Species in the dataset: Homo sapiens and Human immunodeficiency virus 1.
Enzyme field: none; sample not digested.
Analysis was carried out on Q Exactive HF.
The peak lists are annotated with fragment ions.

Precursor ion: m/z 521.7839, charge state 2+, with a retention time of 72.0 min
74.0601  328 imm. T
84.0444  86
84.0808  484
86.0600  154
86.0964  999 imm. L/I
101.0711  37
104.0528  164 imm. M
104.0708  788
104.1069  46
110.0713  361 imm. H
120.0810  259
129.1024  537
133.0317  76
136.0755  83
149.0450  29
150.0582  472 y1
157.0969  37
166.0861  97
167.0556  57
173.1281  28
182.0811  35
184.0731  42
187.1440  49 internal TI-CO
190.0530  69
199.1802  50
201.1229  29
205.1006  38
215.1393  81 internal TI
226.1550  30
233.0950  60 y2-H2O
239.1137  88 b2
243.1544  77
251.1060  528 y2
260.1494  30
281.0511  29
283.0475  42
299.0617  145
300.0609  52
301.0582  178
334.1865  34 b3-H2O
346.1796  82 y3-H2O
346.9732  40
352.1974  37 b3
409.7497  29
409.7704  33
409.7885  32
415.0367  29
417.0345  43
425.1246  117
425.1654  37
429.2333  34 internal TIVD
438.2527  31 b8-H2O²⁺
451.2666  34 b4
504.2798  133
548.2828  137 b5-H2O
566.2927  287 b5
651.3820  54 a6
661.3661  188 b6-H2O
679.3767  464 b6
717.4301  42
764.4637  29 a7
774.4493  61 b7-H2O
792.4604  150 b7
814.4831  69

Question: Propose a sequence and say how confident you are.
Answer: HTIVDILTM (99%)

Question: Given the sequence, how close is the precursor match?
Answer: A theoretical m/z of 521.7837 puts the error at +0.4 ppm.

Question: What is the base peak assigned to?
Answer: At m/z 86.0964: imm. L/I, corresponding to the immonium ion of leucine or isoleucine.